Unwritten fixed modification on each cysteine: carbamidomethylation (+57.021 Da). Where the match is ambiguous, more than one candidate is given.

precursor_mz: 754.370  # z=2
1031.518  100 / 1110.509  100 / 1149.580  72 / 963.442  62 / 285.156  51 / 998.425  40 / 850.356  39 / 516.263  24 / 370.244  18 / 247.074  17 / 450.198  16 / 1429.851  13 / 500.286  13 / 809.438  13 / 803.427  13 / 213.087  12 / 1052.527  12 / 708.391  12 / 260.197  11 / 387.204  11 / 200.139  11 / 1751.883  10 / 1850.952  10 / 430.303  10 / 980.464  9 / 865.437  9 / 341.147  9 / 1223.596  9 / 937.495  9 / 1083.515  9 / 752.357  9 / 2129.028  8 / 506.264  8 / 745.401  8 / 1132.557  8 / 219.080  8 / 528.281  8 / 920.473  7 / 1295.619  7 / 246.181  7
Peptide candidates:
1. LGNLFLNDDMEVK, probability 90%
Calculated mass: 1506.7388 Da; Matched intensity: 34%; Source protein: Serine/threonine-protein kinase PLK (NEMVEDRAFT_v1g230033, A7SEP8); Species: Nematostella vectensis; Precursor neutral mass: 1506.725 Da; Stretches of unproven order: L1-N3, N7-D9, M10-E11, V12-K13
Ion assignments:
1031.518  100 n/a / 1110.509  100 y9 / 1149.580  72 n/a / 963.442  62 y8 / 285.156  51 b3 / 998.425  40 n/a / 850.356  39 y7 / 516.263  24 n/a / 370.244  18 n/a / 247.074  17 n/a / 450.198  16 n/a / 1429.851  13 n/a / 500.286  13 n/a / 809.438  13 n/a / 803.427  13 n/a / 213.087  12 n/a / 1052.527  12 n/a / 708.391  12 n/a / 260.197  11 n/a / 387.204  11 n/a / 200.139  11 n/a / 1751.883  10 n/a / 1850.952  10 n/a / 430.303  10 n/a / 980.464  9 n/a / 865.437  9 n/a / 341.147  9 n/a / 1223.596  9 y10 / 937.495  9 n/a / 1083.515  9 n/a / 752.357  9 n/a / 2129.028  8 n/a / 506.264  8 y4 / 745.401  8 n/a / 1132.557  8 n/a / 219.080  8 n/a / 528.281  8 b5-NH3 / 920.473  7 n/a / 1295.619  7 n/a / 246.181  7 y2

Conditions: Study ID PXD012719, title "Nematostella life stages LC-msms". The sample is from Nematostella vectensis. Digestion: trypsin. The instrument in this experiment was Q Exactive. Multiply charged fragments may be listed at their singly charged m/z, since the data were charge-deconvoluted.